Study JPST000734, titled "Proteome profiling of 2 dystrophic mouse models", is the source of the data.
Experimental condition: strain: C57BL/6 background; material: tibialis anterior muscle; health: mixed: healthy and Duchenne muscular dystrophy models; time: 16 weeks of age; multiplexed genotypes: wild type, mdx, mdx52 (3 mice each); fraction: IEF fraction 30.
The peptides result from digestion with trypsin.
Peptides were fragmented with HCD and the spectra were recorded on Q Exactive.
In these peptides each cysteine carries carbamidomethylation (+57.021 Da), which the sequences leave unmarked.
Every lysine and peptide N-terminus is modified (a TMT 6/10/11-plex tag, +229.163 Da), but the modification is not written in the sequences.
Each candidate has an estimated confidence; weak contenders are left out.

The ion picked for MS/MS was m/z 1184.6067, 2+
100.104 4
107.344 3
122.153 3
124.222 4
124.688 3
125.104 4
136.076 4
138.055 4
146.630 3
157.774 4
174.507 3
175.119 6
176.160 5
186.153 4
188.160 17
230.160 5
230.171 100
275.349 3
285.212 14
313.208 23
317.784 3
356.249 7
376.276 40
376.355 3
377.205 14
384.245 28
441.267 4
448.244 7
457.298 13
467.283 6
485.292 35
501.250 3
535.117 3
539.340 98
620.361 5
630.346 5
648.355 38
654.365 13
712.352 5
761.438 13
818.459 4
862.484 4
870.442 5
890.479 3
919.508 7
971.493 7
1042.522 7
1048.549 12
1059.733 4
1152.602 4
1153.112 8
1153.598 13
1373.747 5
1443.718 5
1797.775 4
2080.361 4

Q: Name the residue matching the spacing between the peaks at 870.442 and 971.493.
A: The spacing of 101.051 matches threonine (T), whose residue mass is 101.048.

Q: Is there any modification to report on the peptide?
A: Yes. To be listed: oxidation on M1.

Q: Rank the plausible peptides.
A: {"M(ox)ATYLTGELTATSEDYK": "99%"}

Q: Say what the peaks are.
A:
mz,ion
230.171,whole tag
539.340,y2
376.276,y1
648.355,b4-CH4SO
485.292,b3-CH4SO
384.245,b2-CH4SO
377.205,b1
654.365,y3
761.438,b5-CH4SO
1048.549,b8-CH4SO
1153.112,precursor-CH4SO²⁺ iso1
971.493,y6
919.508,b7-CH4SO
448.244,b2
1042.522,y7
870.442,y5
712.352,b4
862.484,b6-CH4SO
1152.602,precursor-CH4SO²⁺
136.076,Imm-Y

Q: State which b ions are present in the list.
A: b1, b2 and b4.

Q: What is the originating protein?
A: Biogenesis of lysosome-related organelles complex 1 subunit 2 (Bloc1s2, Q9CWG9), residues 49 to 65.

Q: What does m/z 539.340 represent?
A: m/z 539.340 represents y2, namely the last 2 residues (YK), charge 1+.